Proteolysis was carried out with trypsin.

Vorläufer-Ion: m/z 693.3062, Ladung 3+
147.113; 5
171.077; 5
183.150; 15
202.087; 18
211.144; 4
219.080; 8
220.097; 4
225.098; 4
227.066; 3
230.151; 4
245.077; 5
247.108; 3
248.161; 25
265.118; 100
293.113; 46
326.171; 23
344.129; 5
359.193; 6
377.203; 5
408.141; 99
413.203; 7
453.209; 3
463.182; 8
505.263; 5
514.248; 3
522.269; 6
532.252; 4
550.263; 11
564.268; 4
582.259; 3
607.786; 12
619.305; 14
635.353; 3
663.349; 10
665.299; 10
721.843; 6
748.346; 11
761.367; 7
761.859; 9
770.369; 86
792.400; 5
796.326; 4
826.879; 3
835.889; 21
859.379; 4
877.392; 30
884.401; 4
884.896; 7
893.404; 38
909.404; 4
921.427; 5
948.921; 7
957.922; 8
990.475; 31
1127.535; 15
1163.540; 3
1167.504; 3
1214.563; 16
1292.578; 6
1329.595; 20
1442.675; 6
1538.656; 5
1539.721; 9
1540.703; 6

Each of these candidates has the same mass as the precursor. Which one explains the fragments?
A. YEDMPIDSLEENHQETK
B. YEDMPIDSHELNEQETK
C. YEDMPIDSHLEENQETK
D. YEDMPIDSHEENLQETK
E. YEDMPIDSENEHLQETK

C, YEDMPIDSHLEENQETK. How many b and y ions match? 19 for A, 21 for B, 23 for C, 20 for D and 19 for E.

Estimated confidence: almost certain, 99%
Peak annotations: 265.118 (a2); 408.141 (b3); 770.369 (y13 2+); 293.113 (b2); 893.404 (y15 2+); 990.475 (y8); 877.392 (y7); 248.161 (y2); 326.171 (internal PID); 835.889 (y14 2+); 1329.595 (y11); 1214.563 (y10); 1127.535 (y9); 183.150 (internal PI-CO); 619.305 (y5); 607.786 (y10 2+); 748.346 (y6); 550.263 (internal PIDSH); 665.299 (y11 2+); 663.349 (internal PIDSHL); 1539.721 (y13); 761.859 (y13-NH3 2+); 957.922 (y16 2+); 761.367 (y13-H2O 2+); 948.921 (y16-H2O 2+); 413.203 (internal PIDS); 884.896 (y15-NH3 2+); 359.193 (y3-H2O); 1442.675 (y12); 721.843 (y12 2+); 147.113 (y1); 377.203 (y3); 245.077 (internal ED); 344.129 (internal DMP); 505.263 (y4); 225.098 (internal SH); 211.144 (internal PI); 564.268 (y9 2+); 884.401 (y15-H2O 2+); 859.379 (y7-H2O); 230.151 (y2-H2O); 826.879 (y14-H2O 2+); 227.066 (internal ED-H2O); 453.209 (internal IDSH)